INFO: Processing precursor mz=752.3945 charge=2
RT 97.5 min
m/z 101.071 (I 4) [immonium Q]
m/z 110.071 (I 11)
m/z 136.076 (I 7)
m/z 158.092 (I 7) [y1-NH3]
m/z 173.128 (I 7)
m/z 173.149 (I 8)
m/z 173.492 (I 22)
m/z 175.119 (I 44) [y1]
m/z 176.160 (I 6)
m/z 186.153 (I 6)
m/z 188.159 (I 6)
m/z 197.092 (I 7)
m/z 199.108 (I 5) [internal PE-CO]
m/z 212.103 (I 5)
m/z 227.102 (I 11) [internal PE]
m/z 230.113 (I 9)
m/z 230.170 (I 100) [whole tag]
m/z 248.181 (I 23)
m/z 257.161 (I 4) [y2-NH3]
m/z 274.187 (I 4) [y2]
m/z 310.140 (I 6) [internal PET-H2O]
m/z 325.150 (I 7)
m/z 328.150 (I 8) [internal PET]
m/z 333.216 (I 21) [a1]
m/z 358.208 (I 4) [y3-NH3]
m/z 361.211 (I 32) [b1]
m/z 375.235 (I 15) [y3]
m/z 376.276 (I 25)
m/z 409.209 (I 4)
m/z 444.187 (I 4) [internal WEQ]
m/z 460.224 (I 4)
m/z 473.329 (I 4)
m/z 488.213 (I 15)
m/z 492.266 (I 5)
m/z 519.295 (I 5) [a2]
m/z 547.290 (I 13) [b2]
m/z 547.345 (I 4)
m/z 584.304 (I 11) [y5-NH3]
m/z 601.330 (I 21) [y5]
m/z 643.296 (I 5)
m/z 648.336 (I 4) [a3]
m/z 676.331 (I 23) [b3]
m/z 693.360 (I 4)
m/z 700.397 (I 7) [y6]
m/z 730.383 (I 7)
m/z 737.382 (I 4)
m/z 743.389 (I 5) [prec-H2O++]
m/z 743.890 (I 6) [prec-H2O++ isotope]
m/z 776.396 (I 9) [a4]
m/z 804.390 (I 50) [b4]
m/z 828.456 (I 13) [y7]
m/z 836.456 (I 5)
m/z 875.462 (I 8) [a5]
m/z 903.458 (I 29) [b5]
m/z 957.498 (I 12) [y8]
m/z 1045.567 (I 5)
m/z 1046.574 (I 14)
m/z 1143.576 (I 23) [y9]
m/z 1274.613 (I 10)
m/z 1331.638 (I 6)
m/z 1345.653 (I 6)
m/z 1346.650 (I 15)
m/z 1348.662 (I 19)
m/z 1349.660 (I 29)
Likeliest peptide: [TMT6plex]-MWEQVPETVR
Est. probability: 99%
Mods: a TMT 6/10/11-plex tag on the N-terminus
Molecular formula: C64[13C]4H107N16[15N]O19S
Monoisotopic mass: 1502.7754 Da
Measured neutral mass: 1502.774 Da
Residues whose order the peaks leave open: P6-E7

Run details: The sample analysed here came from Sus scrofa domesticus. Sample conditions: strain: Large White; material: myocardial tissue. Proteins were subjected to digestion with trypsin. Instrument = Orbitrap Fusion; fragmentation = HCD.